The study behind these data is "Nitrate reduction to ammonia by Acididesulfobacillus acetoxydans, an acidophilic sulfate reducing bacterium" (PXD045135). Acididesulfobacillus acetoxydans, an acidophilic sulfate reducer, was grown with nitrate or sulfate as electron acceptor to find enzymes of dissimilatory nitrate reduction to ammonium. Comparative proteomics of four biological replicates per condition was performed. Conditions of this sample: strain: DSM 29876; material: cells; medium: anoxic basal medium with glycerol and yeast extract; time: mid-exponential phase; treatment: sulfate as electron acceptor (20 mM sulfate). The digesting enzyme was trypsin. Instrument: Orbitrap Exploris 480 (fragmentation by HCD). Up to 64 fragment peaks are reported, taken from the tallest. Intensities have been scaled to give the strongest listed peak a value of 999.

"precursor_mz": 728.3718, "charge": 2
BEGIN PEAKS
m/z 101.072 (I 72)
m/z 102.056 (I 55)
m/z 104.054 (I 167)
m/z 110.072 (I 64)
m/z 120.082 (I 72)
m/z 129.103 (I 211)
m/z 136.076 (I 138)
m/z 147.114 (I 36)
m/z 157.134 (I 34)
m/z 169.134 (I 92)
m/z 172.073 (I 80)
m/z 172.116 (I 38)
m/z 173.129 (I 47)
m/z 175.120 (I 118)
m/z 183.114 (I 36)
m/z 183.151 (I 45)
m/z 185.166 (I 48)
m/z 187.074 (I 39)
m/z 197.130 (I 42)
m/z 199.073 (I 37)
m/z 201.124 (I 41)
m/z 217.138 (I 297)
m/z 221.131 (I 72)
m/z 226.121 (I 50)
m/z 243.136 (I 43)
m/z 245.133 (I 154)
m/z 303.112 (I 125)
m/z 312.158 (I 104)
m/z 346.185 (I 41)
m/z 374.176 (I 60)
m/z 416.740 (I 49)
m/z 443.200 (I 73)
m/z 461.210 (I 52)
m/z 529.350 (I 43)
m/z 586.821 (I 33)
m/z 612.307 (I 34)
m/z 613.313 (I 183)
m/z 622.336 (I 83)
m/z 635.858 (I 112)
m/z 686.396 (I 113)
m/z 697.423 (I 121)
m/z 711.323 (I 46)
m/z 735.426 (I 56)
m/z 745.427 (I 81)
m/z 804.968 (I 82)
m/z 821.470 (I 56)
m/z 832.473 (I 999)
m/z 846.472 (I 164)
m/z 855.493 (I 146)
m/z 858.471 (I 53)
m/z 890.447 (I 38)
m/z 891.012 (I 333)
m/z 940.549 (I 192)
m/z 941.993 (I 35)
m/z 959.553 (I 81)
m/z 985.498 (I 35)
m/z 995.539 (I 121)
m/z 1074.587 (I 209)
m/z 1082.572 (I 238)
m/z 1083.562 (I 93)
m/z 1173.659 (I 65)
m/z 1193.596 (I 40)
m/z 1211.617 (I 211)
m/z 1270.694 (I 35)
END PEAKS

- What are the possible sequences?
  {"MLESYPIYINGR": "99%"}

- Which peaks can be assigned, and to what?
  y1 (175.12), y3 (346.19), y5 (622.34), y6 (735.43), y7 (832.47), y7^2+ (416.74), y8 (995.54), y9 (1082.57), y10 (1211.62), b2 (245.13), b3 (374.18), b4 (461.21), y10-18 (1193.60), b4-18 (443.20), a2 (217.14), int(NG) (172.07), int(LE) (243.14), imm. E (102.06), imm. M (104.05), imm. Y (136.08)

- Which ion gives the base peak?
  For m/z 832.473, the assignment is y7: the last 7 residues (PIYINGR), charge 1+.

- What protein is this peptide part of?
  3-sulfolactaldehyde dehydrogenase (DEACI_1737, A0A8S0W4R4), residues 1 to 12.

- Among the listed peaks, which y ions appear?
  y1, y3, y5, y6, y7, y8, y9 and y10.

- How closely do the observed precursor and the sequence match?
  The computed m/z is 728.3687; the error is therefore +4.3 ppm.